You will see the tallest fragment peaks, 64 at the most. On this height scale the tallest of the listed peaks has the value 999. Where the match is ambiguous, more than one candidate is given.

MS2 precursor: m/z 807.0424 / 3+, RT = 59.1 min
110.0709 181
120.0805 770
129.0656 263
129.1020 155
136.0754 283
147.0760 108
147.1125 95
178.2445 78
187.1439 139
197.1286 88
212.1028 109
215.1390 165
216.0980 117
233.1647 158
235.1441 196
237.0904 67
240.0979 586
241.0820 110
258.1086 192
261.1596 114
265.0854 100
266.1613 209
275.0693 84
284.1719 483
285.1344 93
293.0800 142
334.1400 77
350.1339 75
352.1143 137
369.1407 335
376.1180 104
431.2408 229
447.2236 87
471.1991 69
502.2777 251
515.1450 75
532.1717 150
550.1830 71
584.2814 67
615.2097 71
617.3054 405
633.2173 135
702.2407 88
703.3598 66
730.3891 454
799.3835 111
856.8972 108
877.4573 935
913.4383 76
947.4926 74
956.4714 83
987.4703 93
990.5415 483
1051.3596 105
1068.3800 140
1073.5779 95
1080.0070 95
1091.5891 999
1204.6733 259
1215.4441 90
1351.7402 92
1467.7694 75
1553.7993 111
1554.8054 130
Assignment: EQEM[+31.9898]TSQSDFITLFIDAFHK - 90%
Share of listed intensity explained: 81%
Stretches of unproven order: E1-Q2, E3-M4, T5-Q7, S8-D9
Fragment annotation: [(110.0709, "Imm-H"), (120.0805, "Imm-F"), (129.1020, "y1-18"), (147.1125, "y1"), (187.1439, "internal IT-28"), (197.1286, "internal IT-18"), (215.1390, "internal IT"), (216.0980, "internal SQ"), (233.1647, "internal FI-28"), (237.0904, "internal M[+31.9898]T-28"), (240.0979, "b2-18"), (241.0820, "b2-17"), (258.1086, "b2"), (261.1596, "internal FI"), (265.0854, "internal M[+31.9898]T"), (266.1613, "y2-18"), (275.0693, "internal EM[+31.9898]-18"), (284.1719, "y2"), (285.1344, "internal FH"), (293.0800, "internal EM[+31.9898]"), (334.1400, "internal DAF"), (350.1339, "internal SDF"), (369.1407, "b3-18"), (431.2408, "y3"), (447.2236, "internal FIDA"), (471.1991, "internal DAFH"), (502.2777, "y4"), (532.1717, "b4-18"), (550.1830, "b4"), (617.3054, "y5"), (633.2173, "b5-18"), (730.3891, "y6"), (877.4573, "y7"), (990.5415, "y8"), (1051.3596, "b9-17"), (1068.3800, "b9"), (1073.5779, "y9-18"), (1091.5891, "y9"), (1204.6733, "y10"), (1215.4441, "b10"), (1351.7402, "y11"), (1553.7993, "y13"), (1554.8054, "y13 iso1")]

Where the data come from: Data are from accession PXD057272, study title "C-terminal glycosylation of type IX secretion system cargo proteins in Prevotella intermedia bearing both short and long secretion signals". The origin of the sample is Prevotella intermedia ATCC 25611 = DSM 20706. Recorded for this sample: strain: ATCC 25611; medium: brain-heart infusion and tryptic soy broth with hemin, vitamin K and cysteine; time: 24 h growth. The sample was digested using trypsin. The instrument was Orbitrap Fusion Lumos.